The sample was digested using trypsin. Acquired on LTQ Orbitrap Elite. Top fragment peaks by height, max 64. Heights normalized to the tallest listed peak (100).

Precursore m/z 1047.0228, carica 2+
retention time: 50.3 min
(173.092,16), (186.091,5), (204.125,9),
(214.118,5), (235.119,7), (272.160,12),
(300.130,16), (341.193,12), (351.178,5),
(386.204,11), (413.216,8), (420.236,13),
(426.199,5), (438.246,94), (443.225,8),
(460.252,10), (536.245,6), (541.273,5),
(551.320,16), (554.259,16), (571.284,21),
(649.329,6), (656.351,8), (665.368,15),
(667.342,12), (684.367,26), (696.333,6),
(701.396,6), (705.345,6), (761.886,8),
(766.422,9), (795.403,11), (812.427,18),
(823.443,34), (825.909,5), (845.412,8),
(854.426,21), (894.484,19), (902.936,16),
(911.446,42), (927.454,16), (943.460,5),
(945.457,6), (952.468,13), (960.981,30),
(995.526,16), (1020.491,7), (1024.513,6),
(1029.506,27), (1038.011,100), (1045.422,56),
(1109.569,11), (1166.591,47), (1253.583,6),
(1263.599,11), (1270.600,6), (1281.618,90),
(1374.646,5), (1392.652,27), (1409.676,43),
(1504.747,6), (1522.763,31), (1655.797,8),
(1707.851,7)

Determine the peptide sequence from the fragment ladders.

The precursor m/z of 1047.0228 at charge 2+ translates to a neutral mass of 2092.031 Da.

y ladder as read from the C-terminus, with water plus a proton (19.018) as the base:
y? 341.193: +322.175 = an unread stretch
y? 438.246: +97.053 = P
y? 665.368: +227.122 = a gap, perhaps A + R, or L/I + N, or Q + V
y? 766.422: +101.054 = T
y? 823.443: +57.021 = G
y? 894.484: +71.041 = A
y? 995.526: +101.042 = T
y? 1109.569: +114.043 = N
y? 1166.591: +57.022 = G
y? 1281.618: +115.027 = a gap consistent with D
y? 1409.676: +128.058 = Q
y? 1522.763: +113.087 = L/I
y? 1707.851: +185.088 = a gap, perhaps A + N, or G + Q
Mass difference, last y ion to MH+: 385.19 = an unread stretch

b series from the N-terminal end, starting value H+ (1.007):
b2 173.092: +172.085 = a gap, perhaps A + T
b3 272.160: +99.068 = V
b4 386.204: +114.044 = N
b5 443.225: +57.021 = G
b6 571.284: +128.059 = Q
b7 684.367: +113.083 = L/I
b8 812.427: +128.060 = Q
b9 927.454: +115.027 = a gap consistent with D
b? 1270.600: +343.146 = an unread stretch
b? 1655.797: +385.197 = an unread stretch

Together the steps give <gap 172.085>VNGQLQ<gap 115.027>GNTAGT<gap 227.122>P<gap 322.175>, with each open stretch written as its mass. I and L are not distinguished.

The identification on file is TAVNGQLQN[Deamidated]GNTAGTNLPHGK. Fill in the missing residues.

TA weighs 172.085, for the gap of 172.085.
N[Deamidated] weighs 115.027, for the gap of 115.027.
NL weighs 227.127, for the gap of 227.122.
HGK weighs 322.175, for the gap of 322.175.
The whole peptide comes to 2092.030 Da, against 2092.031 measured.

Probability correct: 0.99
Matched peaks:
b2 173.09
int VN 214.12
int PH 235.12
b3 272.16
int NGQ 300.13
y3 341.19
b4 386.20
int NGQL 413.22
y4-H2O 420.24
b5-NH3 426.20
y4 438.25
b5 443.23
b6-NH3 554.26
b6 571.28
y6 665.37
b7-NH3 667.34
b7 684.37
y14-H2O^2 696.33
y14^2 705.35
y15^2 761.89
y7 766.42
b8-NH3 795.40
b8 812.43
y8 823.44
y16^2 825.91
y17-H2O^2 845.41
y17^2 854.43
y9 894.48
y18-NH3^2 902.94
y18^2 911.45
b9 927.45
b19^2 945.46
y19-NH3^2 952.47
y19^2 960.98
y10 995.53
p-H2O^2 1038.01
y11 1109.57
y12 1166.59
b13-NH3 1253.58
y13-H2O 1263.60
b13 1270.60
y13 1281.62
y14-NH3 1392.65
y14 1409.68
y15-H2O 1504.75
y15 1522.76
b17 1655.80
y17 1707.85